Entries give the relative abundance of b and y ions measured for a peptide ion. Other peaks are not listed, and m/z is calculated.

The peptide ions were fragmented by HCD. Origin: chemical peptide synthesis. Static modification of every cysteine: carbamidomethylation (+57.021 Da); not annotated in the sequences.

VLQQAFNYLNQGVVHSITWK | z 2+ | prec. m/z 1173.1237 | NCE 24
MZ 213.16, relInt 79, ion b2
MZ 333.19, relInt 394, ion y2
MZ 341.22, relInt 237, ion b3
MZ 434.24, relInt 868, ion y3
MZ 469.28, relInt 184, ion b4
MZ 540.31, relInt 552, ion b5
MZ 547.32, relInt 237, ion y4
MZ 634.36, relInt 683, ion y5
MZ 687.38, relInt 315, ion b6
MZ 771.41, relInt 999, ion y6
MZ 801.43, relInt 184, ion b7
MZ 870.48, relInt 710, ion y7
MZ 903.47, relInt 79, ion y15++
MZ 938.99, relInt 289, ion y16++
MZ 964.49, relInt 500, ion b8
MZ 969.55, relInt 131, ion y8
MZ 1003.02, relInt 368, ion y17++
MZ 1026.57, relInt 552, ion y9
MZ 1067.05, relInt 526, ion y18++
MZ 1077.57, relInt 289, ion b9
MZ 1100.07, relInt 131, ion b19++
MZ 1123.59, relInt 105, ion y19++
MZ 1154.63, relInt 421, ion y10
MZ 1191.62, relInt 158, ion b10
MZ 1268.67, relInt 789, ion y11
MZ 1319.67, relInt 210, ion b11
MZ 1376.70, relInt 79, ion b12
MZ 1381.76, relInt 552, ion y12
MZ 1475.76, relInt 158, ion b13
MZ 1544.82, relInt 421, ion y13
MZ 1574.83, relInt 105, ion b14
MZ 1658.86, relInt 473, ion y14
MZ 1711.89, relInt 237, ion b15
MZ 1798.92, relInt 158, ion b16
MZ 1805.93, relInt 421, ion y15
MZ 1876.97, relInt 184, ion y16
MZ 1912.01, relInt 289, ion b17

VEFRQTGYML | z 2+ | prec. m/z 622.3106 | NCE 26
MZ 132.10, relInt 100, ion y1
MZ 229.12, relInt 100, ion b2
MZ 263.14, relInt 300, ion y2
MZ 409.71, relInt 30, ion b7++
MZ 491.24, relInt 120, ion b8++
MZ 532.29, relInt 20, ion b4
MZ 556.76, relInt 40, ion b9++
MZ 660.35, relInt 40, ion b5
MZ 761.39, relInt 60, ion b6
MZ 818.42, relInt 160, ion b7
MZ 981.48, relInt 999, ion b8
MZ 1015.50, relInt 140, ion y8
MZ 1112.52, relInt 260, ion b9
MZ 1144.55, relInt 30, ion y9

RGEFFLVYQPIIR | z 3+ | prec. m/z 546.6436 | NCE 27
MZ 249.67, relInt 100, ion y4++
MZ 288.20, relInt 40, ion y2
MZ 319.16, relInt 30, ion b5++
MZ 375.70, relInt 80, ion b6++
MZ 395.23, relInt 80, ion y6++
MZ 401.29, relInt 20, ion y3
MZ 425.23, relInt 60, ion b7++
MZ 490.24, relInt 90, ion b4
MZ 498.34, relInt 999, ion y4
MZ 501.31, relInt 30, ion y8++
MZ 506.77, relInt 10, ion b8++
MZ 626.40, relInt 320, ion y5
MZ 637.31, relInt 360, ion b5
MZ 750.39, relInt 709, ion b6
MZ 789.46, relInt 569, ion y6
MZ 849.46, relInt 689, ion b7
MZ 888.53, relInt 130, ion y7
MZ 1001.61, relInt 20, ion y8
MZ 1012.53, relInt 90, ion b8
MZ 1140.58, relInt 30, ion b9

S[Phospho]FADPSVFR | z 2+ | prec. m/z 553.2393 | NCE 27
MZ 175.12, relInt 30, ion y1
MZ 303.17, relInt 70, ion y5++
MZ 315.07, relInt 70, ion b2
MZ 322.19, relInt 120, ion y2
MZ 360.69, relInt 10, ion y6++
MZ 386.11, relInt 80, ion b3
MZ 421.26, relInt 10, ion y3
MZ 501.14, relInt 10, ion b4
MZ 508.29, relInt 30, ion y4
MZ 605.34, relInt 999, ion y5
MZ 720.37, relInt 509, ion y6
MZ 791.40, relInt 260, ion y7
MZ 938.47, relInt 30, ion y8

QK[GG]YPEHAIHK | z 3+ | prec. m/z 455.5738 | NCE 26
MZ 147.11, relInt 679, ion y1
MZ 284.17, relInt 270, ion y2
MZ 303.18, relInt 519, ion y5++
MZ 367.70, relInt 70, ion y6++
MZ 371.20, relInt 110, ion b2
MZ 397.26, relInt 220, ion y3
MZ 416.23, relInt 999, ion y7++
MZ 449.21, relInt 120, ion b6++
MZ 468.29, relInt 839, ion y4
MZ 497.76, relInt 959, ion y8++
MZ 534.27, relInt 150, ion b3
MZ 605.35, relInt 579, ion y5
MZ 609.80, relInt 759, ion b9++
MZ 618.83, relInt 340, ion y9++
MZ 734.39, relInt 150, ion y6
MZ 760.36, relInt 100, ion b5
MZ 831.45, relInt 290, ion y7
MZ 994.51, relInt 100, ion y8
MZ 1081.54, relInt 80, ion b8

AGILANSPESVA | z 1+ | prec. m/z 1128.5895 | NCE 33
MZ 242.15, relInt 430, ion b3
MZ 276.16, relInt 50, ion y3
MZ 355.23, relInt 310, ion b4
MZ 426.27, relInt 210, ion b5
MZ 502.25, relInt 999, ion y5
MZ 540.31, relInt 90, ion b6
MZ 589.28, relInt 210, ion y6
MZ 627.35, relInt 410, ion b7
MZ 774.36, relInt 30, ion y8
MZ 853.44, relInt 60, ion b9
MZ 940.47, relInt 30, ion b10

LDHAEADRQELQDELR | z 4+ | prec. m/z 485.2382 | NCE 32
MZ 175.12, relInt 160, ion y1
MZ 229.12, relInt 10, ion b2
MZ 266.64, relInt 10, ion y4++
MZ 283.63, relInt 20, ion b5++
MZ 288.20, relInt 320, ion y2
MZ 346.17, relInt 20, ion b9+++
MZ 366.18, relInt 150, ion b3
MZ 389.18, relInt 40, ion b10+++
MZ 417.25, relInt 230, ion y3
MZ 437.21, relInt 60, ion b4
MZ 454.71, relInt 50, ion b8++
MZ 518.74, relInt 200, ion b9++
MZ 532.27, relInt 569, ion y4
MZ 566.26, relInt 60, ion b5
MZ 583.27, relInt 999, ion b10++
MZ 593.81, relInt 10, ion y9++
MZ 608.95, relInt 20, ion y15+++
MZ 637.29, relInt 20, ion b6
MZ 639.81, relInt 180, ion b11++
MZ 660.33, relInt 210, ion y5
MZ 686.84, relInt 10, ion y11++
MZ 703.84, relInt 10, ion b12++
MZ 751.37, relInt 10, ion y12++
MZ 752.32, relInt 20, ion b7
MZ 761.35, relInt 20, ion b13++
MZ 786.88, relInt 30, ion y13++
MZ 1165.52, relInt 20, ion b10

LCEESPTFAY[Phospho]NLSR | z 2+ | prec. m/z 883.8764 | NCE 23
MZ 175.12, relInt 60, ion y1
MZ 262.15, relInt 60, ion y2
MZ 274.12, relInt 300, ion b2
MZ 375.24, relInt 30, ion y3
MZ 403.16, relInt 170, ion b3
MZ 489.28, relInt 20, ion y4
MZ 532.21, relInt 210, ion b4
MZ 574.76, relInt 70, ion y9++
MZ 618.28, relInt 30, ion y10++
MZ 619.24, relInt 270, ion b5
MZ 732.31, relInt 140, ion y5
MZ 747.32, relInt 70, ion y12++
MZ 803.34, relInt 200, ion y6
MZ 817.34, relInt 50, ion b7
MZ 827.33, relInt 120, ion y13++
MZ 950.41, relInt 170, ion y7
MZ 964.41, relInt 90, ion b8
MZ 1035.45, relInt 30, ion b9
MZ 1051.46, relInt 80, ion y8
MZ 1148.51, relInt 999, ion y9
MZ 1235.55, relInt 460, ion y10
MZ 1364.59, relInt 110, ion y11
MZ 1493.63, relInt 170, ion y12

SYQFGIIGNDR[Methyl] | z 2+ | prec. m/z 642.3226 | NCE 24
MZ 189.13, relInt 50, ion y1
MZ 251.10, relInt 250, ion b2
MZ 304.16, relInt 30, ion y2
MZ 379.16, relInt 519, ion b3
MZ 418.20, relInt 70, ion y3
MZ 453.25, relInt 10, ion y8++
MZ 475.23, relInt 819, ion y4
MZ 517.27, relInt 420, ion y9++
MZ 526.23, relInt 190, ion b4
MZ 583.25, relInt 150, ion b5
MZ 588.31, relInt 999, ion y5
MZ 598.81, relInt 40, ion y10++
MZ 696.34, relInt 260, ion b6
MZ 701.39, relInt 210, ion y6
MZ 758.42, relInt 959, ion y7
MZ 809.42, relInt 100, ion b7
MZ 866.44, relInt 10, ion b8
MZ 905.48, relInt 909, ion y8
MZ 1033.54, relInt 180, ion y9

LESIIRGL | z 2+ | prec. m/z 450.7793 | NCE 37
MZ 132.10, relInt 30, ion y1
MZ 243.13, relInt 160, ion b2
MZ 330.17, relInt 40, ion b3
MZ 345.22, relInt 110, ion y3
MZ 458.31, relInt 240, ion y4
MZ 571.39, relInt 110, ion y5
MZ 658.42, relInt 999, ion y6
MZ 769.46, relInt 130, ion b7
MZ 787.47, relInt 350, ion y7

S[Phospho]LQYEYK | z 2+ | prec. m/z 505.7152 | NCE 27
MZ 147.11, relInt 160, ion y1
MZ 281.09, relInt 30, ion b2
MZ 310.18, relInt 450, ion y2
MZ 365.67, relInt 120, ion y5++
MZ 409.15, relInt 50, ion b3
MZ 422.22, relInt 40, ion y6++
MZ 439.22, relInt 130, ion y3
MZ 602.28, relInt 999, ion y4
MZ 730.34, relInt 729, ion y5
MZ 843.42, relInt 190, ion y6